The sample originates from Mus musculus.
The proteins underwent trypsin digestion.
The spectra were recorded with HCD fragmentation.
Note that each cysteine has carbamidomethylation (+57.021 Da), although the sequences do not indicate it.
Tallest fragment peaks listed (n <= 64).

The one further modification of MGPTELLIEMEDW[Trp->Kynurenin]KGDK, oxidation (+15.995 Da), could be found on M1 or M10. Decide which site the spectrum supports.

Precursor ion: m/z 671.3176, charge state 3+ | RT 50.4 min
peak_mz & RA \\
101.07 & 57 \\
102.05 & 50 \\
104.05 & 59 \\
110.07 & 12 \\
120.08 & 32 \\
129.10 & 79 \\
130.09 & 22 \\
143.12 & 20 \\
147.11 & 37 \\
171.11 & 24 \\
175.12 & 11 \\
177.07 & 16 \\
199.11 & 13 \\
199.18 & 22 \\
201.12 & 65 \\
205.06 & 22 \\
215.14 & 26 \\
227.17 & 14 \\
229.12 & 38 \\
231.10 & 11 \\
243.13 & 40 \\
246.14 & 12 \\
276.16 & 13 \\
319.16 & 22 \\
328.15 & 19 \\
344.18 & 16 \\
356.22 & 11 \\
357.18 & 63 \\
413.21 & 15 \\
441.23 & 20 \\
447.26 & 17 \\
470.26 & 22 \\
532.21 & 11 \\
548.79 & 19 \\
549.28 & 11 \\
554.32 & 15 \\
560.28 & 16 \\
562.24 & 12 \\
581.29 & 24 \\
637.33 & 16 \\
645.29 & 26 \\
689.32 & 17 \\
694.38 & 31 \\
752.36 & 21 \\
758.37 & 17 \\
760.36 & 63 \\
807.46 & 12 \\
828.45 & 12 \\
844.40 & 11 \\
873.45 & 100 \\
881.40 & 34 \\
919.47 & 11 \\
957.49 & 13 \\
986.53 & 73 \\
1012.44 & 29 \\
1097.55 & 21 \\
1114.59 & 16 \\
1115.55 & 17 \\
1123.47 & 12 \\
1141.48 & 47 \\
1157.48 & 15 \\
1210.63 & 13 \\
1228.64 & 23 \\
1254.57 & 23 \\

Supporting ion data: b6 at 645.29, y8 at 1012.44 and y9 at 1141.48. Fit: M1, not M10. The modification resides on M1; written in full, M[Oxidation]GPTELLIEMEDW[Trp->Kynurenin]KGDK.

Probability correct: 0.90
Interpreted peaks:
immonium E 102.05
immonium M 104.05
y1-H2O 129.10
y1-NH3 130.09
y1 147.11
a2 177.07
b2 205.06
y3 319.16
internal-PTE 328.15
internal-TEL 344.18
internal-ELL 356.22
internal-PTEL 441.23
y4 447.26
b5 532.21
internal-PTELL 554.32
y9-H2O^2 562.24
b6-CH4SO 581.29
y5 637.33
b6 645.29
b7-CH4SO 694.38
y6 752.36
b7 758.37
b8-CH4SO 807.46
y7 881.40
y8 1012.44
y9-H2O 1123.47
y9 1141.48
y10 1254.57